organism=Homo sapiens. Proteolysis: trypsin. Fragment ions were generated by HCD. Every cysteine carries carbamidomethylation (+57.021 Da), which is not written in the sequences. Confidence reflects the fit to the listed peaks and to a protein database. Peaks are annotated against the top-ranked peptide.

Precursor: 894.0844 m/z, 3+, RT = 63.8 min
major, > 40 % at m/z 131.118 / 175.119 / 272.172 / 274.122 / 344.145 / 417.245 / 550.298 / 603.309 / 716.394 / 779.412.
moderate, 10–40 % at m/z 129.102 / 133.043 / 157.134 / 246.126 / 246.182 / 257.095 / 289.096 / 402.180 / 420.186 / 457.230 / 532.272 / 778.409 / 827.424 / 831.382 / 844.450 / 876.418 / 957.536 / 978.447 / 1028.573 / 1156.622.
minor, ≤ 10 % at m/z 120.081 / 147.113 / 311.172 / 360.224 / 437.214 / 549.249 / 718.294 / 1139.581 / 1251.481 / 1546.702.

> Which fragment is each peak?
- y1, 147.113
- y2, 246.182
- y3, 360.224
- y4, 417.245
- y5, 532.272
- y6, 603.309
- y7, 716.394
- y8, 844.450
- y9, 957.536
- y10, 1028.573
- y11, 1156.622
- y14, 1546.702
- b2, 274.122
- b3, 402.180
- b4, 549.249
- y1-H2O, 129.102
- y8-NH3, 827.424
- a2, 246.126
- int. CQ, 289.096
- F immonium, 120.081
- C(cam) immonium, 133.043

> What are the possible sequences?
LCQFEEAKQDCDQALQLADGNVK
Conf.: 0.99

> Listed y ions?
y1, y2, y3, y4, y5, y6, y7, y8, y9, y10, y11 and y14.

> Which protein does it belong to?
Sperm-associated antigen 1 (SPAG1, Q07617), residues 670 to 692.

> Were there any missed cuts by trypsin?
1, on the C-terminal side of K8.